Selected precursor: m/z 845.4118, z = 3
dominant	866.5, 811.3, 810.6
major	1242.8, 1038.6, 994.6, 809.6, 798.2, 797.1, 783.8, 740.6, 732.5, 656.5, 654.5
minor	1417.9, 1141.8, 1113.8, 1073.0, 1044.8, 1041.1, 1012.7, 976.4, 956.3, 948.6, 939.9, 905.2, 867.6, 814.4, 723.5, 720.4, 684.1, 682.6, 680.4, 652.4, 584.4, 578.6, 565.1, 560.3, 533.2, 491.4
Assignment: GGHMTQSGQC[Carbamidomethyl]HVSGSLLGRGHKSR (probable, 90%)
Backbone bonds with an ion: 3 of 23; Protein: Putative uncharacterized protein FLJ36925 (Q8N9L7); Measured neutral mass: 2533.214 Da
Assignments: 584.4 = y5, 723.5 = y6-NH3, 740.6 = y6, 866.5 = b9-H2O, 867.6 = b9-H2O 13C, 976.4 = b19^2, 1073.0 = b21^2

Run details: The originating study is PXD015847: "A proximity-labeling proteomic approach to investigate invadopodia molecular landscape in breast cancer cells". The biological source of the sample is Homo sapiens. Recorded for this sample: strain: MDA-MB-231; material: cells; extract: avidin pulldown of biotinylated proteins. The protein sample was treated with trypsin for digestion. Note that the instrument was LTQ Orbitrap Velos. Fragments were measured at unit resolution, so match them within 0.5 m/z.